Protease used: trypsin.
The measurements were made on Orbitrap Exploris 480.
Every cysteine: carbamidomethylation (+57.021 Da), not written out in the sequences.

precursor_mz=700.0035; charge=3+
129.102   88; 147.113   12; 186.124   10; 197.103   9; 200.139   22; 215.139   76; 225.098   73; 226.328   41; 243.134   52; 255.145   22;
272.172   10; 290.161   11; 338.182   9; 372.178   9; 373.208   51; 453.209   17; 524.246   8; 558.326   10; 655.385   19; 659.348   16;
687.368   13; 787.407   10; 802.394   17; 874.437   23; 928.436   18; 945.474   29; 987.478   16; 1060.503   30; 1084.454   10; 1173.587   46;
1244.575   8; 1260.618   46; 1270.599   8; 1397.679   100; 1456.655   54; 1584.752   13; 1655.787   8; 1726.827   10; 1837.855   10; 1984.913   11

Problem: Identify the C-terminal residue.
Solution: Residue: lysine (K).

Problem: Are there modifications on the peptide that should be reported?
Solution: Modifications to report: none.

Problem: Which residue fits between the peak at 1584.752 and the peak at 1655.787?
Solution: The gap equals 71.035 and corresponds to alanine (A), which has a residue mass of 71.037.

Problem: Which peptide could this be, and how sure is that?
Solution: LEEAAKPDEQGQDEGKPEK
Probability: 0.99
Also possible: none

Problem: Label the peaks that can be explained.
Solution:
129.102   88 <y1-H2O>; 147.113   12 <y1>; 186.124   10 <n/a>; 197.103   9 <n/a>; 200.139   22 <n/a>; 215.139   76 <a2>; 225.098   73 <n/a>; 226.328   41 <n/a>; 243.134   52 <b2>; 255.145   22 <n/a>;
272.172   10 <n/a>; 290.161   11 <n/a>; 338.182   9 <n/a>; 372.178   9 <b3>; 373.208   51 <y3>; 453.209   17 <n/a>; 524.246   8 <n/a>; 558.326   10 <y5>; 655.385   19 <n/a>; 659.348   16 <n/a>;
687.368   13 <y6>; 787.407   10 <n/a>; 802.394   17 <y7>; 874.437   23 <n/a>; 928.436   18 <y17²⁺>; 945.474   29 <n/a>; 987.478   16 <y9>; 1060.503   30 <n/a>; 1084.454   10 <n/a>; 1173.587   46 <n/a>;
1244.575   8 <y11>; 1260.618   46 <n/a>; 1270.599   8 <n/a>; 1397.679   100 <n/a>; 1456.655   54 <y13>; 1584.752   13 <y14>; 1655.787   8 <y15>; 1726.827   10 <y16>; 1837.855   10 <y17-H2O>; 1984.913   11 <y18>
Likely interfering peptide: HSLDASQGTATGPR (2+), giving b2 = 225.098 | y2 = 272.172 | b3 = 338.182 | b4 = 453.209 | b5 = 524.246 | y7 = 659.348 | y8 = 787.407 | y9 = 874.437 | y10 = 945.474 | y11 = 1060.503 | y12 = 1173.587 | y13 = 1260.618